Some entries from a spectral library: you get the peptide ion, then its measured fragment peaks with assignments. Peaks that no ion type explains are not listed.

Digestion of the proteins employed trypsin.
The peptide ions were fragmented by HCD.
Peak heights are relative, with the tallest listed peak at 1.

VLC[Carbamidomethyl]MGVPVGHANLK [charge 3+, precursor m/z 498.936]
Mz 185.165 Int 0.750 <a2>
Mz 213.159 Int 0.197 <b2>
Mz 349.099 Int 0.828 <int C[Carbamidomethyl]MG>
Mz 374.241 Int 0.081 <y3>
Mz 418.241 Int 0.552 <y8^2>
Mz 445.276 Int 0.144 <y4>
Mz 576.291 Int 0.117 <int PVGHAN>
Mz 582.335 Int 0.131 <y5>
Mz 639.355 Int 0.415 <y6>
Mz 738.419 Int 0.101 <y7>
Mz 835.477 Int 1.000 <y8>
Certainty: 99%

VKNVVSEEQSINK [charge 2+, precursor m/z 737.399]
Mz 186.123 Int 0.210 <int NV-CO>
Mz 214.118 Int 0.213 <int NV>
Mz 228.171 Int 0.417 <b2>
Mz 261.156 Int 0.340 <y2>
Mz 325.188 Int 0.142 <b3-NH3>
Mz 342.213 Int 0.389 <b3>
Mz 370.208 Int 0.358 <b7-NH3^2>
Mz 424.254 Int 0.155 <b4-NH3>
Mz 441.281 Int 0.221 <b4>
Mz 461.273 Int 0.140 <y4>
Mz 507.263 Int 0.126 <b9^2>
Mz 540.354 Int 0.134 <b5>
Mz 687.859 Int 0.197 <y12^2>
Mz 688.367 Int 0.210 <y12^2+i>
Mz 934.449 Int 1.000 <y8>
Mz 1033.518 Int 0.939 <y9>
Mz 1132.582 Int 0.303 <y10>
Mz 1246.633 Int 0.786 <y11>
Certainty: 99%